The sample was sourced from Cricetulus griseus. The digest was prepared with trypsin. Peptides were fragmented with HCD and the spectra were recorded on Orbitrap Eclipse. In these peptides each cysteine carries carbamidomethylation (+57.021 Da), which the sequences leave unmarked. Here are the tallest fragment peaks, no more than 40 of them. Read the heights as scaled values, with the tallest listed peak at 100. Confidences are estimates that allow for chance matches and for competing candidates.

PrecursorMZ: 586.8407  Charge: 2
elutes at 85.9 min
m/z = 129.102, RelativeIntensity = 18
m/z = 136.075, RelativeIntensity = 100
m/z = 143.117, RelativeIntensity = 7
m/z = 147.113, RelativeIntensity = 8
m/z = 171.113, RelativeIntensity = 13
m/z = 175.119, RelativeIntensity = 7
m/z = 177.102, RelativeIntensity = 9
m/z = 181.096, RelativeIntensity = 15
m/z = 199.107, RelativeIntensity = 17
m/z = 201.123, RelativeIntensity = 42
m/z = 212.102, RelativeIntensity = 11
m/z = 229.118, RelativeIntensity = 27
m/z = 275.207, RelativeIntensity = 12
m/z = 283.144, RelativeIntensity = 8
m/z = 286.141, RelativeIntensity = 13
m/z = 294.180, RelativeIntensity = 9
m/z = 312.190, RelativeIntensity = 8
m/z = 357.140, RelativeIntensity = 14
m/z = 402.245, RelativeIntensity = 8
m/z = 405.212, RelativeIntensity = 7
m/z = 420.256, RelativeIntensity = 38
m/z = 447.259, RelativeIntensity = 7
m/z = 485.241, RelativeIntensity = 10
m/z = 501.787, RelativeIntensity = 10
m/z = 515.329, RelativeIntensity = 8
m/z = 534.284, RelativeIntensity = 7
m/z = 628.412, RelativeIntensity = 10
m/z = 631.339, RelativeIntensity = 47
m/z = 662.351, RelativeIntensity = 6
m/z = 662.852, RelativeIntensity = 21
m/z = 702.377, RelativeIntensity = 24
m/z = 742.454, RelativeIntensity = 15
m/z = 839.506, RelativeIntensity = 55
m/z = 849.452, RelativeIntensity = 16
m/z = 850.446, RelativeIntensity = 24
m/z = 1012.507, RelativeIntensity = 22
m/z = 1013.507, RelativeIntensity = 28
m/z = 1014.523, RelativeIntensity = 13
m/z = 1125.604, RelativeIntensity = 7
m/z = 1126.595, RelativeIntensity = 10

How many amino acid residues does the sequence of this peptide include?
It contains 10 residues.

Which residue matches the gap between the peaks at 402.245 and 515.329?
The two peaks differ by 113.084; this matches leucine or isoleucine (L/I), residue mass 113.084.

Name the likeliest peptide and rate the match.
GLYPNLIQVR, 99%

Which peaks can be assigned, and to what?
136.075 Imm-Y, 143.117 a2, 171.113 b2, 175.119 y1, 402.245 y3, 420.256 y7 2+, 501.787 y8 2+, 515.329 y4, 628.412 y5, 742.454 y6, 839.506 y7